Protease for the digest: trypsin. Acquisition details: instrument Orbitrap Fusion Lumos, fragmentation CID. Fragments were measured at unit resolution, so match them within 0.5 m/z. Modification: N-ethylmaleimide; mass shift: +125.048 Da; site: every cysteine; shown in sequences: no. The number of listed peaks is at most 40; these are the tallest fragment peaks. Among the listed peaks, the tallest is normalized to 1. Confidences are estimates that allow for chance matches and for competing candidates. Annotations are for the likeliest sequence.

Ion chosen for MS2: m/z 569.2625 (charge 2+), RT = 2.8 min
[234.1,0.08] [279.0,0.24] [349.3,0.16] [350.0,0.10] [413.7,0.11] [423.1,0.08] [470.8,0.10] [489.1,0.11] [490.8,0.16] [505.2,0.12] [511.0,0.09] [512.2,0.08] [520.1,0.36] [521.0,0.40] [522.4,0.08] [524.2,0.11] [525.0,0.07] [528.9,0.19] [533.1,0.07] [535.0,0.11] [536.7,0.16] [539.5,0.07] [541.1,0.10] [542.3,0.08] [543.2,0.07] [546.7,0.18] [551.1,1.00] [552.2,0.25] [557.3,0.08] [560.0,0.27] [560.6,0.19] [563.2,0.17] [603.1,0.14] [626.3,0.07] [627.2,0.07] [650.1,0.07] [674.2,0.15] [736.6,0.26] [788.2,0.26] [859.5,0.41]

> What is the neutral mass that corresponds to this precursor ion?
M = (m/z − 1.00728) × 2 = 1136.510 Da.

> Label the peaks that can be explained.
489.1 y4
603.1 y5
674.2 y6
788.2 y7
859.5 y8
279.0 b2
350.0 b3
535.0 b5
560.0 p-H2O^2

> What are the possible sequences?
YDANANVENK (99%)

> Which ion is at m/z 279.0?
The m/z 279.0 peak is b2, meaning the first 2 residues (YD), charge 1+.